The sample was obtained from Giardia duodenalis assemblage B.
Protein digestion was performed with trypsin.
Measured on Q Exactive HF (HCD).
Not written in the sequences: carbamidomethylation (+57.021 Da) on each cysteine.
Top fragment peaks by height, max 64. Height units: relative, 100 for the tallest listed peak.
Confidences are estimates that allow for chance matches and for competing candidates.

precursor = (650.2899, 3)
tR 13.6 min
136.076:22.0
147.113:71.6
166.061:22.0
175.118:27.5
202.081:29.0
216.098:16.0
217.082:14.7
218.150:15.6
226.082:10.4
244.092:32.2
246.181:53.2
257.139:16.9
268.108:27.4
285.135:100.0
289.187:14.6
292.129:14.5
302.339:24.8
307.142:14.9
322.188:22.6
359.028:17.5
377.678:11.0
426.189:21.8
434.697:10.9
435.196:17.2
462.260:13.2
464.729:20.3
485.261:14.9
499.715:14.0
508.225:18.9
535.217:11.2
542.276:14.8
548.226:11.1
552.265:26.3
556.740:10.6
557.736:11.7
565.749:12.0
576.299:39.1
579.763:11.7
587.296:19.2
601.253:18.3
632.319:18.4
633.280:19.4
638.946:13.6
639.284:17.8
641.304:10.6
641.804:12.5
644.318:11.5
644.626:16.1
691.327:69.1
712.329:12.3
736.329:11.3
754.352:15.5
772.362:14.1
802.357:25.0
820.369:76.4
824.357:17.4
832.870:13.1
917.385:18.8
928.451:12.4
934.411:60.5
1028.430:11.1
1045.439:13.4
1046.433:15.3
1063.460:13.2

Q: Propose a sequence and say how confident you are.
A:
- FHKEETNENEDNSEVK 99%

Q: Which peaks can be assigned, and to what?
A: 147.113 = y1 | 202.081 = internal NS | 216.098 = internal TN | 217.082 = internal SE | 226.082 = internal NE-18 | 244.092 = internal NE | 246.181 = y2 | 257.139 = a2 | 285.135 = b2 | 377.678 = b6-18^2+ | 434.697 = b7-18^2+ | 435.196 = b7-17^2+ | 462.260 = y4 | 499.715 = b8-17^2+ | 508.225 = b8^2+ | 542.276 = b4 | 556.740 = b9-17^2+ | 576.299 = y5 | 691.327 = y6 | 754.352 = b6-18 | 772.362 = b6 | 802.357 = y7-18 | 820.369 = y7 | 824.357 = y14-17^2+ | 832.870 = y14^2+ | 917.385 = y8-17 | 934.411 = y8 | 1045.439 = y9-18 | 1046.433 = y9-17 | 1063.460 = y9

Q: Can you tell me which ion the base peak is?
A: What appears at m/z 285.135 is b2, namely the first 2 residues (FH), charge 1+.